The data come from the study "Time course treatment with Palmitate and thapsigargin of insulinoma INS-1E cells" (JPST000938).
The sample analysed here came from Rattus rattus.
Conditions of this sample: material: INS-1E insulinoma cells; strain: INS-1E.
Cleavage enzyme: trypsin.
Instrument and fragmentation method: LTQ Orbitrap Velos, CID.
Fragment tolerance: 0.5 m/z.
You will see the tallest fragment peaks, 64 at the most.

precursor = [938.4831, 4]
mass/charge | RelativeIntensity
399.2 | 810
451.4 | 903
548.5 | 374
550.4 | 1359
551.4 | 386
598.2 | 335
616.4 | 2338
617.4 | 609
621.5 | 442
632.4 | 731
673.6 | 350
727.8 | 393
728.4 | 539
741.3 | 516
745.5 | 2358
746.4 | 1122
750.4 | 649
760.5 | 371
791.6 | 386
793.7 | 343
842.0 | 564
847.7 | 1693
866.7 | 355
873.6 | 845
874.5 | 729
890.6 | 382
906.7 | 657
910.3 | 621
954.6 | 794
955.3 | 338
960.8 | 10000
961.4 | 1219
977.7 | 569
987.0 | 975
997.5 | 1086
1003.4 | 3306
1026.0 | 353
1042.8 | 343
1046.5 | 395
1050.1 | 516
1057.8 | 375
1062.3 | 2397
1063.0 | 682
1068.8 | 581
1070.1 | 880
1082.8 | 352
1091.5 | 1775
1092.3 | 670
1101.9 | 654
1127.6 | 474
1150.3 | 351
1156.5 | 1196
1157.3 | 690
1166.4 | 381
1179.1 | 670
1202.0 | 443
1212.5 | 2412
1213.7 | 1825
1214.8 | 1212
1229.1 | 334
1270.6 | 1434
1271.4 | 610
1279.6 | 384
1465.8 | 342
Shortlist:
1. [Acetyl]-ASSEQAEQPNQPSSSPGSENVVPREPLIATAVK[iTRAQ8plex]: 0.90
Modified residues: acetylation on the N-terminus and an iTRAQ 8-plex tag on K33 | Chemical formula: C152[13C]7H260N45[15N]O58 | Theoretical neutral mass: 3749.9015 Da | Precursor error: +0.5 ppm | Backbone bonds with an ion: 10 of 32 | Precursor neutral mass: 3749.903 Da
Marked peaks: 399.2 = b4-H2O | 451.4 = y1 | 550.4 = y2 | 551.4 = y2 M+1 | 598.2 = b6-H2O | 616.4 = b6 | 617.4 = b6 M+1 | 621.5 = y3 | 728.4 = b7-NH3 | 745.5 = b7 | 746.4 = b7 M+1 | 793.7 = y5 | 873.6 = b8 | 1042.8 = y17(2+) | 1091.5 = y18(2+) | 1212.5 = b11 | 1213.7 = b11 M+1 | 1270.6 = y22(2+)